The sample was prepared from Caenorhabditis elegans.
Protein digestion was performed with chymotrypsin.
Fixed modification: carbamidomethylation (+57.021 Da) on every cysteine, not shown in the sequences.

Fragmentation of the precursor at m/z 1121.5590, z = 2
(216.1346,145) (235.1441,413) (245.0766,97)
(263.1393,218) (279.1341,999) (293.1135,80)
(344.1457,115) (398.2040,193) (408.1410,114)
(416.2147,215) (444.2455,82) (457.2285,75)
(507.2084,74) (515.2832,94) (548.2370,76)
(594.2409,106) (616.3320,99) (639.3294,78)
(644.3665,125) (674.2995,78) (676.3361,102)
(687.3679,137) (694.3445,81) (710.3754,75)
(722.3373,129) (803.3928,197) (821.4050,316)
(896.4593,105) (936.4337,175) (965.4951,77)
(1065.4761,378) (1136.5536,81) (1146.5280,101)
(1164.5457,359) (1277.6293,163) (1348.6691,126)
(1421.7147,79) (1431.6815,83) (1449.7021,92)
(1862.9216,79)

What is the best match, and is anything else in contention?
VYEDSKVDEVLATVKDATPY
Conf.: 0.99

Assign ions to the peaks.
216.1346 = int(SK), 235.1441 = a2, 245.0766 = int(ED), 263.1393 = b2, 279.1341 = y2, 293.1135 = int(YE), 344.1457 = int(VDE), 408.1410 = int(YED), 416.2147 = int(KDAT), 444.2455 = int(TVKD), 457.2285 = int(DEVL), 507.2084 = b4, 548.2370 = y5-H2O, 594.2409 = b5, 676.3361 = y6-H2O, 694.3445 = y6, 722.3373 = b6, 803.3928 = b7-H2O, 821.4050 = b7, 896.4593 = b16++, 936.4337 = b8, 965.4951 = y9, 1065.4761 = b9, 1136.5536 = a10, 1146.5280 = b10-H2O, 1164.5457 = b10, 1277.6293 = b11, 1348.6691 = b12, 1421.7147 = y13, 1449.7021 = b13

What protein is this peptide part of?
Multifunctional fusion protein (alh-6, G5EC31), residues 457 to 476.

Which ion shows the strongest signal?
Peak m/z 279.1341 -> y2: the last 2 residues (PY), charge 1+.